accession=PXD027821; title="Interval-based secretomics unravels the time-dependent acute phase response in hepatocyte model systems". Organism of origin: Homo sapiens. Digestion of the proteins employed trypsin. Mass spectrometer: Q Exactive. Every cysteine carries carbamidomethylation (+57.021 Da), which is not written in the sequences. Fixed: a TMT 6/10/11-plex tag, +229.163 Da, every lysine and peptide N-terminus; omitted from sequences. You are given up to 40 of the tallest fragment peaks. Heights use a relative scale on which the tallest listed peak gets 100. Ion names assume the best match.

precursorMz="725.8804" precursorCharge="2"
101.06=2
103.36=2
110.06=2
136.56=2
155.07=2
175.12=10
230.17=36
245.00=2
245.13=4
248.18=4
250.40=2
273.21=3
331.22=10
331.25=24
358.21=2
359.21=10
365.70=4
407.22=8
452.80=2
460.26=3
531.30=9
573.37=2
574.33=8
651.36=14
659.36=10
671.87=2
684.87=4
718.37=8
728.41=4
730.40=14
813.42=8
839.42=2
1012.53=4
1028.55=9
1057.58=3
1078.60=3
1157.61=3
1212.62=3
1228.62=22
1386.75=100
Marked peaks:
175.12 y1 +R
574.33 y5
359.21 b1 +E
460.26 b2 +T
531.30 b3 +A
659.36 b4 +Q
730.40 b5 +A
245.13 y2-17
358.21 y3-17
728.41 y7-64
1028.55 y10-64
1012.53 b8-64
331.22 a1
230.17 tag ion
Candidate peptides:
* ETAQAM(+15.99)AQLSR - confident
Mods: oxidation on M6
Calculated monoisotopic mass: 1449.7449 Da
Mass error: +0.9 ppm
Matched intensity: 36%
Bonds covered: 7 of 10
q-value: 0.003
Protein: Exostosin-2 (EXT2, Q93063)
Position in protein: 169-179
Protein's organism: Homo sapiens
Measured neutral mass: 1449.746 Da
Residues whose order the peaks leave open: A7-S10